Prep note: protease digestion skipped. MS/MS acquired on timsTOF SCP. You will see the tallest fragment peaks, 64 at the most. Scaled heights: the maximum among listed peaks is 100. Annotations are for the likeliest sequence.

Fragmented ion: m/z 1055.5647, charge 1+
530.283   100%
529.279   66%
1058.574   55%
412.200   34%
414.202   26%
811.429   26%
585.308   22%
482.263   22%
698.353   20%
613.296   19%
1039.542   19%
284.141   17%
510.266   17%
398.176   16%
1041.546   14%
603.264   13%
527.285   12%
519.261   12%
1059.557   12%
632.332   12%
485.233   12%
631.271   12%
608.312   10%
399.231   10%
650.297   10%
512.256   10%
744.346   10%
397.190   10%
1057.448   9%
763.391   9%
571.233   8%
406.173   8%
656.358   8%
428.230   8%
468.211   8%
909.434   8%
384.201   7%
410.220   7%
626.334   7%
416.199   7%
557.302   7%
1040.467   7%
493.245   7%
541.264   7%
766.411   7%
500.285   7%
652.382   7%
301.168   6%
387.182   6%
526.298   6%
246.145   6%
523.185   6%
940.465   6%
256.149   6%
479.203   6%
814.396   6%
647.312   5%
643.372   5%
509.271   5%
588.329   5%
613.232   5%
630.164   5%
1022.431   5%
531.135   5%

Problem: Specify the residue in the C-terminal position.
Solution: V (valine).

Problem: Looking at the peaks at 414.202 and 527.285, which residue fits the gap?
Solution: The spacing comes out at 113.083. That corresponds to leucine or isoleucine (L/I), residue mass 113.084.

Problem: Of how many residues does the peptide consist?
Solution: 9 amino acid residues.

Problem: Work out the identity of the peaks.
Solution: 246.15 y2 +QV; 529.28 y4 +PW; 814.40 y7 +GDL; 414.20 b4; 527.29 b5 +L; 512.26 y4-NH3; 509.27 b5-H2O; 510.27 b5-NH3

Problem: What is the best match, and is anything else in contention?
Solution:
1. QLGDLPWQV (good, 90%)
2. LQGDLPWQV (speculative, 10%)

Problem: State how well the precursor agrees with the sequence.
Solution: The calculated value is m/z 1055.5520, and the resulting error is +12.0 ppm.

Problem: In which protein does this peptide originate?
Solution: Complement factor I (CFI, P05156), residues 347 to 355.

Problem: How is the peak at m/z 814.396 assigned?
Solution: The signal at m/z 814.396 corresponds to y7, namely the last 7 residues (GDLPWQV), charge 1+.

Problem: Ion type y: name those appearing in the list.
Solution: y2, y4 and y7.